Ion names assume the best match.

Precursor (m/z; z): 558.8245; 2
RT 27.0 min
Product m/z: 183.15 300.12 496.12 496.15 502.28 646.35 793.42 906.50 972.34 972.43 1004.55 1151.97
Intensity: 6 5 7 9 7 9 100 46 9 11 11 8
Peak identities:
m/z 646.35: y6
m/z 793.42: y7
m/z 906.50: y8
m/z 502.28: y9^2
m/z 183.15: a2
Possible peptides:
1. LPIFANSNIK | 90%
Modified residues: none
Formula: C52H85N13O14
Precursor error: +0.5 ppm
Share of listed intensity explained: 74%
Backbone bonds with an ion: 4 of 9
Protein's organism: Spironucleus salmonicida
Observed mass: 1115.634 Da

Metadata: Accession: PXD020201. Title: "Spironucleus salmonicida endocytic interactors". The sample is from Spironucleus salmonicida. The peptides come from proteins digested with trypsin. Instrument of acquisition: Orbitrap Fusion Lumos.